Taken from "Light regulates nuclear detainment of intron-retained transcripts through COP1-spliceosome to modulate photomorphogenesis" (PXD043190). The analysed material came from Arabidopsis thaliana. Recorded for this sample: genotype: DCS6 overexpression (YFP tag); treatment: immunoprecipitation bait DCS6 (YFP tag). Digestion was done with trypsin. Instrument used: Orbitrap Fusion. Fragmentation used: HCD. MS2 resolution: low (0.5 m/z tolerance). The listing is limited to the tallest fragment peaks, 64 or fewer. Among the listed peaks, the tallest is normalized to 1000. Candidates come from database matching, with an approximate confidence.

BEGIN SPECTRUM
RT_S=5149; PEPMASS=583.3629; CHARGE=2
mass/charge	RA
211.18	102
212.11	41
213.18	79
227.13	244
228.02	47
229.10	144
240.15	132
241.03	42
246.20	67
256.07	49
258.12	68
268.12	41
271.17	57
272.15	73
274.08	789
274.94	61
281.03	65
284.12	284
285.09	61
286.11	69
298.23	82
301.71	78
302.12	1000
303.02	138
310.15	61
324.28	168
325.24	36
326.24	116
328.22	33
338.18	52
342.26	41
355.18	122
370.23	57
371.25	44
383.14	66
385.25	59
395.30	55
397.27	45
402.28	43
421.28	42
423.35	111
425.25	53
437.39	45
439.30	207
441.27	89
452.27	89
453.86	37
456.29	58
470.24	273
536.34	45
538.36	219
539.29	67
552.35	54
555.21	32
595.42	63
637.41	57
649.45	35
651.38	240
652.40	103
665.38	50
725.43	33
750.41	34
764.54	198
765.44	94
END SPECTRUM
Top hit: ILVDPILVGNL
Confidence in the match: 99%
Also possible: -
Modifications: none; Chemical formula: C55H96N12O15; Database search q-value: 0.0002; From protein: Metallo-hydrolase/oxidoreductase superfamily protein (T3M22.5, Q9C535); Residues: 104-114; Organism: Arabidopsis thaliana; Specificity: one end was not made by the enzyme; Order taken from the database: V8-G9, N10-L11
Assigned peaks:
246.20  y2
402.28  y4
725.43  y7
227.13  b2
326.24  b3
441.27  b4
538.36  b5
651.38  b6
764.54  b7
229.10  y2-NH3
286.11  y3-NH3
385.25  y4-NH3
423.35  b4-H2O
298.23  a3
539.29  b5+i
652.40  b6+i
765.44  b7+i